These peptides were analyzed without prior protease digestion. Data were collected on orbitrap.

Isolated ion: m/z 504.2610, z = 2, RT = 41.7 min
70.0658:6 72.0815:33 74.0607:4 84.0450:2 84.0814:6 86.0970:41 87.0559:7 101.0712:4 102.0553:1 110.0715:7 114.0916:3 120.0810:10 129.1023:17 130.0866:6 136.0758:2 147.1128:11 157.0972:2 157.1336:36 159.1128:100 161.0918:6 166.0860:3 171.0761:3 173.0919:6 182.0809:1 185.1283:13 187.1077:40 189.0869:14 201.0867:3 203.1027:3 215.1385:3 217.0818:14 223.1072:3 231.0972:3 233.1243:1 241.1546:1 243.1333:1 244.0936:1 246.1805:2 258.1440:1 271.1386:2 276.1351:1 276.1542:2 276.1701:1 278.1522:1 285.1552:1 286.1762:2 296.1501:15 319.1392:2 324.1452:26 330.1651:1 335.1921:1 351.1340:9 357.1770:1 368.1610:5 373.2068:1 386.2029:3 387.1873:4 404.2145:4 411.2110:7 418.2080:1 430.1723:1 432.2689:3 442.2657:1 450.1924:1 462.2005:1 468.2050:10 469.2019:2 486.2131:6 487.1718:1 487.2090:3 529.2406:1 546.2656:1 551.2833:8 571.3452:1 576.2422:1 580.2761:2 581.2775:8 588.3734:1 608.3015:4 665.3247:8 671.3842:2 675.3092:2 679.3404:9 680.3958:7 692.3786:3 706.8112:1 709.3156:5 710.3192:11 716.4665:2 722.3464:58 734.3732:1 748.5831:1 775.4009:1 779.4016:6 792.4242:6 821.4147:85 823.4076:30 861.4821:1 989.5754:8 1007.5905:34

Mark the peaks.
[(147.1128, "y1 +K"), (276.1542, "y2 +E"), (404.2145, "y3 +Q"), (551.2833, "y4 +F"), (665.3247, "y5 +N"), (722.3464, "y6 +G"), (821.4147, "y7 +V"), (411.2110, "y7(2+)"), (187.1077, "b2 +SV"), (286.1762, "b3 +V"), (129.1023, "y1-H2O"), (130.0866, "y1-NH3"), (258.1440, "y2-H2O"), (386.2029, "y3-H2O"), (387.1873, "y3-NH3"), (159.1128, "a2"), (157.0972, "int(VG)"), (271.1386, "int(VGN)"), (276.1351, "int(FQ)"), (319.1392, "int(GNF)"), (418.2080, "int(VGNF)"), (72.0815, "immonium V"), (84.0450, "immonium E-H2O"), (84.0814, "immonium K-NH3"), (87.0559, "immonium N"), (101.0712, "immonium Q"), (102.0553, "immonium E"), (120.0810, "immonium F")]

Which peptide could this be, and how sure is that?
SVVGNFQEK (near certain)

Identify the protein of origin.
Modulator of macroautophagy TMEM150B (TMEM150B, A6NC51), residues 102 to 110.

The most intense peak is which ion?
m/z 159.1128 is a2: the first 2 residues (SV), charge 1+, minus CO.

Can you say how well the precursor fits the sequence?
Calc. m/z 504.2615, error -0.9 ppm.

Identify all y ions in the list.
y1, y2, y3, y4, y5, y6 and y7.